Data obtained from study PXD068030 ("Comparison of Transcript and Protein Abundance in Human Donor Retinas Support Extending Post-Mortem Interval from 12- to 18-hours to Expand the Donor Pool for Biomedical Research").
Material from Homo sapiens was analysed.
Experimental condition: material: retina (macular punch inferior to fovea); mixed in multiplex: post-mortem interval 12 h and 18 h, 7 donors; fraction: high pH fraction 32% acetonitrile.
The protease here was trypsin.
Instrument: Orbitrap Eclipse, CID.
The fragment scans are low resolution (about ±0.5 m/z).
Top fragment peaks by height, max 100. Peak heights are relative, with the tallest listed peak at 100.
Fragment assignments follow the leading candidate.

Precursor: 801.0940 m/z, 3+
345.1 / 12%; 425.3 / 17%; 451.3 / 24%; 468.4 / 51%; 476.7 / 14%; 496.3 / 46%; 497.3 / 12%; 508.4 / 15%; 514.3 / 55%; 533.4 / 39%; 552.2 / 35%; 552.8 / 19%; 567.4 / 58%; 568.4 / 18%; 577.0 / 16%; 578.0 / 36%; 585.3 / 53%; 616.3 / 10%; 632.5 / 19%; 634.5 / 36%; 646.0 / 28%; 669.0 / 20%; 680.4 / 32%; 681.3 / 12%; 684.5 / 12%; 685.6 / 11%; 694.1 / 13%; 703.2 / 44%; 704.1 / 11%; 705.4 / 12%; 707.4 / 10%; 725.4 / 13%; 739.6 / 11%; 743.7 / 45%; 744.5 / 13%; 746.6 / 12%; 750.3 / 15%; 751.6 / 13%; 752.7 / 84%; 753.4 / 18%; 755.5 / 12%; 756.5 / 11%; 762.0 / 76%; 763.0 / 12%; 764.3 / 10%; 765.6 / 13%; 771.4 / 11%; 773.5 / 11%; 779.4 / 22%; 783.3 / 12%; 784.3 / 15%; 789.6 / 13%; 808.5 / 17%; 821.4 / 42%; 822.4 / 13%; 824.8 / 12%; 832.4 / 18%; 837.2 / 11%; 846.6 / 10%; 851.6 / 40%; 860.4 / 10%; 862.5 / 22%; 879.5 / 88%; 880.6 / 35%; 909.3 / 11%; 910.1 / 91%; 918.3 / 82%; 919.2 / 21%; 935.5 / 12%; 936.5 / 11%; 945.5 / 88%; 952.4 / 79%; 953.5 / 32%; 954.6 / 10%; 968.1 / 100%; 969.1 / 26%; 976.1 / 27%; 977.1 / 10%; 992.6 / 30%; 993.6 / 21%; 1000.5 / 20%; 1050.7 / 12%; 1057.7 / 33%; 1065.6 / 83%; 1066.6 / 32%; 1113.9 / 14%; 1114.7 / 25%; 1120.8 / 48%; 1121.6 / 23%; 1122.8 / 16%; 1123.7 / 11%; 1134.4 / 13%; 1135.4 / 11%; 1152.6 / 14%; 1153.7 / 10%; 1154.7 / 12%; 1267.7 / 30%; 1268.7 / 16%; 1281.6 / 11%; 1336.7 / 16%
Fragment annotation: 425.3 y3 +HLR, 496.3 y4 +A, 567.4 y5 +A, 680.4 y6 +L, 808.5 y7 +Q, 879.5 y8 +A, 992.6 y9 +I, 1120.8 y10 +Q, 1336.7 y12 +SE, 669.0 y12^2, 725.4 y13^2 +I, 707.4 b3 +[TMTpro]-ELC[Carbamidomethyl], 821.4 b5 +GG, 952.4 b6 +M, 1065.6 b7 +I, 1152.6 b8 +S, 1281.6 b9 +E, 705.4 b10^2 +Q, 762.0 b11^2 +I, 918.3 b14^2 +AQL, 1057.7 b17^2 +AAH, 862.5 y8-17, 632.5 b9-18^2, 497.3 y4 iso1, 568.4 y5 iso1, 681.3 y6 iso1, 822.4 b5 iso1, 880.6 y8 iso1, 993.6 y9 iso1, 1066.6 b7 iso1, 1121.6 y10 iso1, 1153.7 b8 iso1
Rank 1: [TMTpro]-ELC[Carbamidomethyl]GGMISEQIAQLAAHLR, probability 0.99
Error: +1.0 ppm; Intensity explained: 39%; Source protein: Collagen alpha-3(IX) chain (COL9A3, Q14050); Neutral mass: 2400.260 Da